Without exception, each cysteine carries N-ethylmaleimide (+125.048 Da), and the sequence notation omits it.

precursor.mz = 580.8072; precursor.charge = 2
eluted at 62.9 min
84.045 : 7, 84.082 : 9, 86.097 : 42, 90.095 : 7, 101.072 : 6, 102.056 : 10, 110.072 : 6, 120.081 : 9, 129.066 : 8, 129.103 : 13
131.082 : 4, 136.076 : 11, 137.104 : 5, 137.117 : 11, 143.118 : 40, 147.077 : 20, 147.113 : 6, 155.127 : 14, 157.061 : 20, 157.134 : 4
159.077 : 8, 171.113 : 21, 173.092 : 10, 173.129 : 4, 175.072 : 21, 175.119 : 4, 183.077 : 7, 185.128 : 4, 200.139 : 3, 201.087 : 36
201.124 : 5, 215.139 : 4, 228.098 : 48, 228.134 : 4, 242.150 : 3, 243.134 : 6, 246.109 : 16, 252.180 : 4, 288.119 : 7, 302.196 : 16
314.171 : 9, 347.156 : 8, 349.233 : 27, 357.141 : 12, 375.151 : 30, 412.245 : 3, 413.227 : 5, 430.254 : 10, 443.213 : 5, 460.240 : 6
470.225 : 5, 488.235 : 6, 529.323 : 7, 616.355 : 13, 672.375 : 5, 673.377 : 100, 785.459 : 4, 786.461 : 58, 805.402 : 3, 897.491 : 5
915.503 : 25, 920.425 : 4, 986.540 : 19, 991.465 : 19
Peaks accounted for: 84.045 immonium E-H2O, 86.097 immonium L/I, 101.072 immonium Q, 102.056 immonium E, 120.081 immonium F, 131.082 internal SA-CO, 137.117 y1-H2O, 143.118 internal LG-CO, 147.077 a2, 155.127 y1, 157.061 b2-H2O, 159.077 internal SA, 171.113 internal LG, 173.092 internal AE-CO, 175.072 b2, 183.077 internal AE-H2O, 200.139 internal VQ-CO, 201.087 internal AE, 215.139 internal EL-CO, 228.098 b3-H2O, 228.134 internal VQ, 243.134 internal EL, 246.109 b3, 288.119 internal SAE, 302.196 y2, 314.171 internal AEL, 347.156 a4, 357.141 b4-H2O, 375.151 b4, 412.245 y3-H2O, 413.227 y3-NH3, 430.254 y3, 460.240 a5, 470.225 b5-H2O, 488.235 b5, 529.323 y4, 616.355 y5, 673.377 y6, 786.461 y7, 897.491 y8-H2O, 915.503 y8, 986.540 y9
Top candidate: SSAELGSVQFK(+8), probability 99%
Elemental formula: C44[13C]6H81N11[15N]2O18; Explained intensity: 82%; Bond coverage: 9 of 10; Residues whose order the peaks leave open: none

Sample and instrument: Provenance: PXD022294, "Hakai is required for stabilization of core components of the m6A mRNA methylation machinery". Sampled organism(s): Drosophila melanogaster. Sample conditions: strain: S2R+; material: cells; silac mix: Hakai knockdown (heavy) vs lacZ control knockdown (light), forward. The proteins had been digested by trypsin. The fragmentation method was HCD, and the measurements were made on Q Exactive Plus.